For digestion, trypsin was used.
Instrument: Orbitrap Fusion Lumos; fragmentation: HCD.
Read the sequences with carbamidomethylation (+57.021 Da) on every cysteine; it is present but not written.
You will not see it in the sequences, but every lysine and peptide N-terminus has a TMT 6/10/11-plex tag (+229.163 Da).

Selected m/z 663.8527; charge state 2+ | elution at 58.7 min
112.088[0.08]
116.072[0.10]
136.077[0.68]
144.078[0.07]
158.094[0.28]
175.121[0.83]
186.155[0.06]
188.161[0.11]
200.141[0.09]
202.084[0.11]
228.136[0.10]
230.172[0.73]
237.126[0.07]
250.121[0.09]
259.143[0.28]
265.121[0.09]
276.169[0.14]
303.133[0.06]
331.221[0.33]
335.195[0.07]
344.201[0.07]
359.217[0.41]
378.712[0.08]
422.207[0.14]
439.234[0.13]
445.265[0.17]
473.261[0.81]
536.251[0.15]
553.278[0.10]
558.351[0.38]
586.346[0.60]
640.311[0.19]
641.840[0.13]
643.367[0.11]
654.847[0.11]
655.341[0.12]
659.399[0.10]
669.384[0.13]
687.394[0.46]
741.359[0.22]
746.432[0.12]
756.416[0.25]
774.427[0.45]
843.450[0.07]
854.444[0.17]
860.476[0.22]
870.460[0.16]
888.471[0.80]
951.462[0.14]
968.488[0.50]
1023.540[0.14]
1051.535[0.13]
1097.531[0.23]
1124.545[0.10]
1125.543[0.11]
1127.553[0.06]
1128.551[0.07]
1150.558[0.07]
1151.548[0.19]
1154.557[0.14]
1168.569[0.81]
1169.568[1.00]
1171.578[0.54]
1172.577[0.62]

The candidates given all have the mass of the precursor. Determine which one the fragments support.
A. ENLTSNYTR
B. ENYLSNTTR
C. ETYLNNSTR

A fits best. Count the b and y ions that match: 15 for A, 7 for B and 5 for C.

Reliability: 99%
Fragment ions: y(1) at 175.12, b(2) at 473.26, b(6) at 888.47, tag ion at 230.17, imm Y at 136.08, b(3) at 586.35, y(8) at 968.49, b(4) at 687.39, b(5) at 774.43, b(1) at 359.22, a(3) at 558.35, a(1) at 331.22, y(1)-NH3 at 158.09, y(2)-NH3 at 259.14, b(5)-H2O at 756.42, y(6) at 741.36, a(6) at 860.48, y(5) at 640.31, a(2) at 445.27, y(7) at 854.44, b(6)-H2O at 870.46, y(4)-NH3 at 536.25, a(7) at 1023.54, y(2) at 276.17, y(3)-NH3 at 422.21, y(8)-NH3 at 951.46, y(3) at 439.23, b(4)-H2O at 669.38, b(7) at 1051.54, prec-NH3²⁺ at 655.34, a(5) at 746.43, SN internal at 202.08, prec-H2O²⁺ at 654.85, NL internal at 228.14, a(4) at 659.40, y(4) at 553.28, NL-CO internal at 200.14, YT internal at 265.12, imm R-NH3 at 112.09, YT-CO internal at 237.13, TSN internal at 303.13